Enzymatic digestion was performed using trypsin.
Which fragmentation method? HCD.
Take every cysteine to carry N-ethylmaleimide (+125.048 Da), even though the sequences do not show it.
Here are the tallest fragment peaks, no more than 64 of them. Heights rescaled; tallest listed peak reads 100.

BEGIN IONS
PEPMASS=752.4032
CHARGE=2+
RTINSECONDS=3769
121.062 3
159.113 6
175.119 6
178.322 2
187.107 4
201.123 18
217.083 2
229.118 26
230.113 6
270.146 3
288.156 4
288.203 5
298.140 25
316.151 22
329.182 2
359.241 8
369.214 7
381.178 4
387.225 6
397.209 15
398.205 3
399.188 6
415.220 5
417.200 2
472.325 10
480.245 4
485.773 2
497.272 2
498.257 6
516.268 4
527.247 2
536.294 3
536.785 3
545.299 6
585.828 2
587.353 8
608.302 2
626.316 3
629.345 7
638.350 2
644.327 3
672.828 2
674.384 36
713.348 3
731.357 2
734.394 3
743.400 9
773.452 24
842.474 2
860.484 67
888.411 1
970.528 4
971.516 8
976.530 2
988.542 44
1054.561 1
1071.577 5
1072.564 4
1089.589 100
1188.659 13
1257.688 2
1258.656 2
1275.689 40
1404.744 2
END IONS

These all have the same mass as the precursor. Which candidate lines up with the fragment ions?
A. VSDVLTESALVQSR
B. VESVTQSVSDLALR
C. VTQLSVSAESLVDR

Answer B: VESVTQSVSDLALR.

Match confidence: high
Interpreted peaks: 159.113 int(SV-CO), 175.119 y1, 187.107 int(SV), 201.123 a2, 217.083 int(ES), 229.118 b2, 230.113 int(TQ), 288.156 a3, 288.203 y2, 298.140 b3-H2O, 316.151 b3, 329.182 int(VTQ), 359.241 y3, 387.225 a4, 397.209 b4-H2O, 415.220 b4, 417.200 int(ESVT), 472.325 y4, 485.773 y9-H2O^2, 498.257 b5-H2O, 516.268 b5, 536.294 y10-H2O^2, 536.785 y10-NH3^2, 545.299 y10^2, 585.828 y11-H2O^2, 587.353 y5, 626.316 b6-H2O, 629.345 y12-H2O^2, 638.350 y12^2, 644.327 b6, 674.384 y6, 713.348 b7-H2O, 731.357 b7, 743.400 p-H2O^2, 773.452 y7, 842.474 y8-H2O, 860.484 y8, 970.528 y9-H2O, 971.516 y9-NH3, 988.542 y9, 1071.577 y10-H2O, 1072.564 y10-NH3, 1089.589 y10, 1188.659 y11, 1257.688 y12-H2O, 1258.656 y12-NH3, 1275.689 y12, 1404.744 y13